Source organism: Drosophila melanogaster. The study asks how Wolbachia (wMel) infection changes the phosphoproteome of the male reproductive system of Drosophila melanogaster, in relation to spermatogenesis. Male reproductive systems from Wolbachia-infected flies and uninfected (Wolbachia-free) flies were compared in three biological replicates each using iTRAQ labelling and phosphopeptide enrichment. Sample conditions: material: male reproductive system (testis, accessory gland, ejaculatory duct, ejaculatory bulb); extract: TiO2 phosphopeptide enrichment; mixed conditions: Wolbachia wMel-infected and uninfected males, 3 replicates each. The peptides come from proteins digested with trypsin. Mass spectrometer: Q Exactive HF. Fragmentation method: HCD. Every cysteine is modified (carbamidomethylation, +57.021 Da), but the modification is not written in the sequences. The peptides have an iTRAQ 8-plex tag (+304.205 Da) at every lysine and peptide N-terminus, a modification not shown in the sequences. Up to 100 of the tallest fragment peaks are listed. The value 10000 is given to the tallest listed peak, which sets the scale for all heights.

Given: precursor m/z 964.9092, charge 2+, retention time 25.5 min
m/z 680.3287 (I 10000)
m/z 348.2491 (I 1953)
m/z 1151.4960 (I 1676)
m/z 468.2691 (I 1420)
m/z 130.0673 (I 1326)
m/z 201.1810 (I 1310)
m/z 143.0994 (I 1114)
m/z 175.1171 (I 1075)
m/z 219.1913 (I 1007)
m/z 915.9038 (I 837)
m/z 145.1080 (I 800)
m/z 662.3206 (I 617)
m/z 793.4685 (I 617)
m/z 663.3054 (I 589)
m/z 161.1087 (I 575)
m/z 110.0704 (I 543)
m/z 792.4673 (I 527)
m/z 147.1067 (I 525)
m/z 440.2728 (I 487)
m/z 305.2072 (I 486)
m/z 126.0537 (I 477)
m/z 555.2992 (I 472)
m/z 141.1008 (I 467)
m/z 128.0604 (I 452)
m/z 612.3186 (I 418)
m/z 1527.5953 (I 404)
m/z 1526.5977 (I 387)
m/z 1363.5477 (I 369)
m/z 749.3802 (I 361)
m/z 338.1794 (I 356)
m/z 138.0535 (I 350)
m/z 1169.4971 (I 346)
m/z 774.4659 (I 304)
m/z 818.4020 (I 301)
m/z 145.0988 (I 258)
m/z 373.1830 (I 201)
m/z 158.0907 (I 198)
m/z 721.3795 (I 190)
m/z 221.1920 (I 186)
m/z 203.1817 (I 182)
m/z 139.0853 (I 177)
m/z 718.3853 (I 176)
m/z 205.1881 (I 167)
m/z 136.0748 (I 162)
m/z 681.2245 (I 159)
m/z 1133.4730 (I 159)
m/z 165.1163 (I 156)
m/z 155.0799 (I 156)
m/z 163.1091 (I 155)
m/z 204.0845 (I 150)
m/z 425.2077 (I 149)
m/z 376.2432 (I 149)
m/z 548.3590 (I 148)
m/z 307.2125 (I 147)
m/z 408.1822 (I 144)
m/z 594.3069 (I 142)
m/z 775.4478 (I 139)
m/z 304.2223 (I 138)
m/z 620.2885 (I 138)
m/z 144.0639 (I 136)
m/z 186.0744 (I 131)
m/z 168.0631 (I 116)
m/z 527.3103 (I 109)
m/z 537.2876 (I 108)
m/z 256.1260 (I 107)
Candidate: YSGHS(+79.97)MSDPGTSYR
Confidence in the match: 65%
Alternative assignments: YSGHSMS(+79.97)DPGTSYR (prob. 30%)
Annotated peaks (top candidate): 110.07 H immonium, 136.07 Y immonium, 155.08 int(PG), 158.09 y1-NH3, 175.12 y1, 256.13 int(PGT), 305.21 whole tag, 338.18 y2, 408.18 y3-NH3, 425.21 y3, 440.27 a1, 468.27 b1, 527.31 a2, 537.29 b2-H2O, 555.30 b2, 594.31 b3-H2O, 612.32 b3, 662.32 y6-H2O, 663.31 y6-NH3, 680.33 y6, 721.38 a4, 749.38 b4, 818.40 b5-H3PO4, 915.90 precursor-H3PO4²⁺, 1151.50 b8-H3PO4, 1363.55 y13-H3PO4